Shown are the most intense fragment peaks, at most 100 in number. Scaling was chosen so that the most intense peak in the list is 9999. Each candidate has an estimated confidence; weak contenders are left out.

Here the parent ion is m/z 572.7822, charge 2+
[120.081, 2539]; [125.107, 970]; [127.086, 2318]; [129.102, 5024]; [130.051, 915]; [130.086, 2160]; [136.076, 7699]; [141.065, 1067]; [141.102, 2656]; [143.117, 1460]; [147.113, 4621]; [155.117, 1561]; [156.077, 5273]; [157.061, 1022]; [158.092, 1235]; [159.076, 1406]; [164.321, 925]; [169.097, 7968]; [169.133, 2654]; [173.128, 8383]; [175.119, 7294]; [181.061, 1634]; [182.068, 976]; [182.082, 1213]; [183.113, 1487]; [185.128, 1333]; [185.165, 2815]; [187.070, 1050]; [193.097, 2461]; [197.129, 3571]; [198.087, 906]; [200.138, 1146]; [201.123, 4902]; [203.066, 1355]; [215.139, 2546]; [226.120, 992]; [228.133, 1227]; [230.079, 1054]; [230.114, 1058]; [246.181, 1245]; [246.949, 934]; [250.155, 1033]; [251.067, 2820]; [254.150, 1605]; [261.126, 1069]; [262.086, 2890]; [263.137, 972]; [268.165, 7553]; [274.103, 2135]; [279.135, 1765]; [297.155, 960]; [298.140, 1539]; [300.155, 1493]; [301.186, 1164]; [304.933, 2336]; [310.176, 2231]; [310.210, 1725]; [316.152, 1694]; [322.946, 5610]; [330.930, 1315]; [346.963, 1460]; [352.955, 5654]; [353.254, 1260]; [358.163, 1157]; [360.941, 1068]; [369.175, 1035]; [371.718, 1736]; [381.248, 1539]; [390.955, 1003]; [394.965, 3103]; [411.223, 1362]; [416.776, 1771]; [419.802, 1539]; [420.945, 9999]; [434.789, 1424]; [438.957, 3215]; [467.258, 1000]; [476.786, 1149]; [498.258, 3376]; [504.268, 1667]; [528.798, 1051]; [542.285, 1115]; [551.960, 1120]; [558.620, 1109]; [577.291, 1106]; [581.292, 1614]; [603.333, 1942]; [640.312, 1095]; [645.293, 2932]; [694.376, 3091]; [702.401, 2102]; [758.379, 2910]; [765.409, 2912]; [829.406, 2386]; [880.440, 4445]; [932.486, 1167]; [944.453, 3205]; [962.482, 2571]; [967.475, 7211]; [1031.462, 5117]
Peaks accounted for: y1 at 147.113 | y2 at 310.176 | y3 at 411.223 | y4 at 498.258 | y5 at 645.293 | y6 at 758.379 | y7 at 829.406 | y8 at 944.453 | y9 at 1031.462 | b2 at 201.123 | b3 at 316.152 | y1-H2O at 129.102 | y1-NH3 at 130.086 | y5-CH4SO at 581.292 | y6-CH4SO at 694.376 | y8-CH4SO at 880.440 | y9-CH4SO at 967.475 | b2-H2O at 183.113 | b3-H2O at 298.140 | b4-H2O at 369.175 | a2 at 173.128 | internal-SDA at 274.103 | internal-DAL at 300.155 | Imm-Y at 136.076
Top hit: ISDALM[Oxidation]STYK
Match probability: 99%
Other candidates: none found
Modified residues: oxidation on M6
Intensity explained: 34%
From protein: Valine--tRNA ligase (valS, A0A918UPZ1)
Position in protein: 638-647
Species: Echinicola pacifica

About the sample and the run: For digestion, trypsin was used.